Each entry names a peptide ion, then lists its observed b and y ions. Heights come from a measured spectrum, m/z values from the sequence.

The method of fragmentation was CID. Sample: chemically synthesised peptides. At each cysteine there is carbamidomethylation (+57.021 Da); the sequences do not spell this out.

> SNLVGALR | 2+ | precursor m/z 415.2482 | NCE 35
m=175.119;h=0.18 y1
m=202.082;h=0.44 b2
m=288.203;h=0.09 y2
m=315.166;h=1.00 b3
m=359.240;h=0.10 y3
m=371.732;h=0.03 y7++
m=471.256;h=0.04 b5
m=515.330;h=0.95 y5
m=542.293;h=0.03 b6
m=628.414;h=0.44 y6
m=655.377;h=0.02 b7

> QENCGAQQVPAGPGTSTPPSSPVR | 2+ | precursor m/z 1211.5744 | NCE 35
m=642.357;h=0.01 y6
m=739.410;h=0.20 y7
m=840.457;h=0.03 y8
m=881.958;h=0.02 y18++
m=916.358;h=0.02 b8
m=927.489;h=0.03 y9
m=1015.426;h=0.17 b9
m=1026.002;h=0.01 y21++
m=1028.537;h=0.01 y10
m=1083.024;h=0.01 y22++
m=1182.611;h=0.07 y12
m=1183.516;h=0.08 b11
m=1239.633;h=0.10 y13
m=1240.537;h=0.08 b12
m=1310.670;h=0.01 y14
m=1407.723;h=1.00 y15
m=1506.791;h=0.08 y16
m=1634.850;h=0.02 y17
m=1683.739;h=0.05 b17
m=1762.908;h=0.02 y18

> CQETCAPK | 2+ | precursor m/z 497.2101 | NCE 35
m=147.113;h=0.03 y1
m=244.166;h=0.36 y2
m=289.096;h=0.30 b2
m=315.203;h=0.14 y3
m=417.195;h=0.03 y7++
m=418.139;h=0.19 b3
m=475.233;h=0.29 y4
m=519.187;h=0.05 b4
m=576.281;h=0.38 y5
m=679.217;h=0.06 b5
m=705.324;h=1.00 y6
m=750.255;h=0.14 b6
m=833.382;h=0.05 y7
m=847.307;h=0.02 b7

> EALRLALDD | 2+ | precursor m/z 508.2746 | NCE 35
m=201.087;h=0.06 b2
m=249.072;h=1.00 y2
m=292.182;h=0.01 b5++
m=314.171;h=0.03 b3
m=351.693;h=0.03 y6++
m=362.156;h=0.69 y3
m=384.242;h=0.07 b7++
m=408.235;h=0.08 y7++
m=433.193;h=0.18 y4
m=441.756;h=0.63 b8++
m=443.753;h=0.15 y8++
m=470.272;h=0.27 b4
m=546.277;h=0.18 y5
m=583.356;h=0.07 b5
m=654.393;h=0.46 b6
m=702.378;h=0.14 y6
m=767.477;h=0.56 b7
m=815.462;h=0.08 y7
m=882.504;h=0.06 b8

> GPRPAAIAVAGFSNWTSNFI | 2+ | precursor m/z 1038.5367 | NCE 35
m=311.183;h=0.03 b3
m=479.272;h=0.05 b5
m=480.245;h=0.03 y4
m=550.310;h=0.09 b6
m=581.293;h=0.06 y5
m=598.333;h=0.01 b13++
m=655.354;h=0.02 b14++
m=663.394;h=0.25 b7
m=734.431;h=0.33 b8
m=748.394;h=0.07 b15++
m=767.372;h=0.12 y6
m=798.918;h=0.08 b16++
m=833.499;h=1.00 b9
m=842.434;h=0.07 b17++
m=881.415;h=0.08 y7
m=899.455;h=0.36 b18++
m=904.536;h=0.64 b10
m=961.558;h=0.17 b11
m=968.447;h=0.14 y8
m=972.989;h=0.84 b19++
m=1010.026;h=0.03 y19++
m=1108.626;h=0.59 b12
m=1115.516;h=0.02 y9
m=1172.537;h=0.23 y10
m=1195.658;h=0.13 b13
m=1243.574;h=0.44 y11
m=1309.701;h=0.26 b14
m=1342.643;h=0.09 y12
m=1413.680;h=0.11 y13
m=1495.781;h=0.40 b15
m=1526.764;h=0.06 y14
m=1596.828;h=0.16 b16
m=1597.801;h=0.12 y15
m=1683.860;h=0.04 b17
m=1765.891;h=0.07 y17

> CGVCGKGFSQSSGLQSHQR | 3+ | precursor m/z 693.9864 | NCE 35
m=218.059;h=0.02 b2
m=220.622;h=0.04 y3++
m=303.178;h=0.18 y2
m=317.128;h=0.33 b3
m=328.167;h=0.05 y5++
m=384.709;h=0.04 y6++
m=413.220;h=0.13 y7++
m=440.236;h=0.24 y3
m=456.736;h=0.15 y8++
m=477.158;h=0.16 b4
m=500.252;h=0.18 y9++
m=527.268;h=0.71 y4
m=534.180;h=0.07 b5
m=541.231;h=0.15 b10++
m=564.281;h=0.05 y10++
m=584.747;h=0.09 b11++
m=607.797;h=0.16 y11++
m=628.263;h=0.09 b12++
m=655.327;h=0.51 y5
m=656.774;h=0.27 b13++
m=662.275;h=0.62 b6
m=709.842;h=0.20 y13++
m=713.316;h=0.04 b14++
m=719.296;h=0.07 b7
m=768.411;h=0.20 y6
m=773.890;h=0.13 y14++
m=777.345;h=0.13 b15++
m=802.400;h=0.33 y15++
m=820.861;h=0.04 b16++
m=825.433;h=0.38 y7
m=866.365;h=0.15 b8
m=882.416;h=1.00 y16++
m=889.391;h=0.13 b17++
m=912.465;h=0.31 y8
m=931.950;h=0.20 y17++
m=953.397;h=0.25 b9
m=960.461;h=0.09 y18++
m=999.497;h=0.22 y9
m=1081.455;h=0.09 b10
m=1127.555;h=0.04 y10
m=1168.487;h=0.04 b11
m=1214.587;h=0.07 y11
m=1255.519;h=0.02 b12
m=1312.541;h=0.02 b13
m=1425.625;h=0.04 b14

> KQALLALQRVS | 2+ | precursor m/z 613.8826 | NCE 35
m=205.118;h=0.03 y2
m=257.161;h=0.06 b2
m=313.205;h=0.08 b6++
m=328.198;h=0.05 b3
m=361.219;h=0.11 y3
m=369.747;h=0.03 b7++
m=441.282;h=0.13 b4
m=485.806;h=0.01 y9++
m=489.278;h=0.27 y4
m=511.827;h=0.50 b9++
m=549.835;h=0.07 y10++
m=554.366;h=0.23 b5
m=561.361;h=1.00 b10++
m=602.362;h=0.22 y5
m=625.403;h=0.08 b6
m=673.399;h=0.69 y6
m=738.487;h=0.15 b7
m=786.483;h=0.56 y7
m=866.546;h=0.07 b8
m=899.567;h=0.27 y8
m=970.604;h=0.72 y9
m=1098.663;h=0.50 y10

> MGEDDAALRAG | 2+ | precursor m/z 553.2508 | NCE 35
m=189.069;h=0.10 b2
m=244.153;h=0.03 y5++
m=303.178;h=0.67 y3
m=318.112;h=0.19 b3
m=394.698;h=0.02 y8++
m=416.262;h=0.72 y4
m=433.139;h=0.32 b4
m=459.220;h=0.17 y9++
m=480.216;h=1.00 b9++
m=487.299;h=0.88 y5
m=515.735;h=0.98 b10++
m=558.336;h=0.30 y6
m=619.203;h=0.14 b6
m=673.363;h=0.50 y7
m=690.240;h=0.18 b7
m=788.390;h=0.50 y8
m=803.324;h=0.27 b8
m=917.432;h=0.21 y9
m=959.425;h=0.16 b9
m=974.454;h=0.39 y10

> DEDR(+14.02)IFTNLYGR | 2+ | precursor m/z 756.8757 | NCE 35
m=360.104;h=0.02 b3
m=395.204;h=0.02 y3
m=395.690;h=0.01 b6++
m=508.288;h=0.02 y4
m=530.221;h=0.03 b4
m=559.777;h=0.01 b9++
m=577.327;h=0.50 y9++
m=622.331;h=0.03 y5
m=634.841;h=0.48 y10++
m=643.305;h=0.02 b5
m=699.362;h=1.00 y11++
m=723.378;h=0.07 y6
m=790.373;h=0.02 b6
m=870.447;h=0.16 y7
m=891.421;h=0.01 b7
m=983.531;h=0.14 y8
m=1005.464;h=0.04 b8
m=1118.548;h=0.07 b9
m=1281.611;h=0.03 b10
m=1338.632;h=0.03 b11

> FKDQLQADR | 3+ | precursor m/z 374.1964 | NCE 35
m=175.119;h=0.06 y1
m=181.095;h=0.02 y3++
m=245.124;h=0.14 y4++
m=260.132;h=0.02 b4++
m=276.171;h=0.07 b2
m=290.146;h=0.11 y2
m=301.666;h=0.10 y5++
m=316.674;h=0.35 b5++
m=361.183;h=1.00 y3
m=365.696;h=0.02 y6++
m=380.703;h=0.19 b6++
m=391.198;h=0.02 b3
m=416.222;h=0.03 b7++
m=423.209;h=0.09 y7++
m=473.735;h=0.07 b8++
m=487.257;h=0.27 y8++
m=489.242;h=0.71 y4
m=519.256;h=0.18 b4
m=602.326;h=0.03 y5
m=632.340;h=0.12 b5

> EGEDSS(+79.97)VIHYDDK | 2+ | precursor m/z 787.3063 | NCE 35
m=262.140;h=0.19 y2
m=316.114;h=0.04 b3
m=377.167;h=0.10 y3
m=395.690;h=0.02 y6++
m=431.141;h=0.09 b4
m=445.224;h=0.06 y7++
m=517.695;h=0.01 b9++
m=518.173;h=0.01 b5
m=528.724;h=0.14 y8++
m=540.230;h=0.26 y4
m=572.240;h=0.14 y9++
m=599.227;h=1.00 b10++
m=629.753;h=0.41 y10++
m=677.289;h=0.30 y5
m=685.171;h=0.11 b6
m=714.254;h=0.04 b12++
m=722.785;h=0.12 y12++
m=790.373;h=0.04 y6
m=897.324;h=0.03 b8
m=1034.383;h=0.07 b9
m=1056.440;h=0.03 y8
m=1143.472;h=0.04 y9
m=1197.446;h=0.04 b10
m=1312.473;h=0.09 b11
m=1427.500;h=0.04 b12

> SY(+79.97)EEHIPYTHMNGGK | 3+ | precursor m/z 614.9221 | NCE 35
m=204.134;h=0.01 y2
m=253.623;h=0.03 y5++
m=261.156;h=0.06 y3
m=322.153;h=0.11 y6++
m=331.069;h=0.15 b2
m=363.610;h=0.16 b5++
m=372.677;h=0.12 y7++
m=375.199;h=0.03 y4
m=420.152;h=0.23 b6++
m=454.208;h=0.55 y8++
m=460.112;h=0.10 b3
m=468.679;h=0.06 b7++
m=502.735;h=1.00 y9++
m=506.239;h=0.23 y5
m=550.210;h=0.13 b8++
m=559.277;h=0.24 y10++
m=589.154;h=0.17 b4
m=600.734;h=0.05 b9++
m=627.806;h=0.06 y11++
m=643.298;h=0.22 y6
m=669.264;h=0.06 b10++
m=692.327;h=0.05 y12++
m=726.213;h=0.46 b5
m=734.784;h=0.03 b11++
m=744.346;h=0.26 y7
m=756.849;h=0.25 y13++
m=791.805;h=0.03 b12++
m=820.316;h=0.05 b13++
m=839.297;h=0.58 b6
m=848.827;h=0.16 b14++
m=878.363;h=0.02 y14++
m=907.409;h=0.08 y8
m=936.350;h=0.02 b7
m=1004.462;h=0.36 y9
m=1099.413;h=0.03 b8
m=1117.546;h=0.02 y10

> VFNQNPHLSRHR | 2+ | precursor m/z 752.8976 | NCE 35
m=247.144;h=0.03 b2
m=312.178;h=0.26 y2
m=361.187;h=0.03 b3
m=403.231;h=0.02 y6++
m=451.757;h=0.19 y7++
m=468.279;h=0.02 y3
m=489.246;h=0.09 b4
m=508.778;h=0.12 y8++
m=519.262;h=0.02 b9++
m=555.311;h=0.16 y4
m=572.808;h=0.09 y9++
m=597.312;h=0.06 b10++
m=603.289;h=0.22 b5
m=629.829;h=0.11 y10++
m=665.842;h=0.10 b11++
m=668.395;h=0.15 y5
m=700.341;h=0.19 b6
m=703.363;h=0.19 y11++
m=805.454;h=0.03 y6
m=837.400;h=0.10 b7
m=902.507;h=0.22 y7
m=950.484;h=0.26 b8
m=1016.550;h=0.05 y8
m=1037.516;h=0.07 b9
m=1144.608;h=0.05 y9
m=1193.617;h=0.37 b10
m=1330.676;h=1.00 b11

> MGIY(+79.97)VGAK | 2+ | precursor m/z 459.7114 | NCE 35
m=147.113;h=0.02 y1
m=189.069;h=0.17 b2
m=218.150;h=0.02 y2
m=275.171;h=0.09 y3
m=302.153;h=0.13 b3
m=365.680;h=0.20 y6++
m=374.240;h=0.17 y4
m=394.191;h=0.12 y7++
m=545.183;h=0.11 b4
m=617.269;h=0.63 y5
m=644.251;h=0.05 b5
m=701.273;h=0.02 b6
m=730.354;h=0.36 y6
m=772.310;h=0.06 b7
m=787.375;h=1.00 y7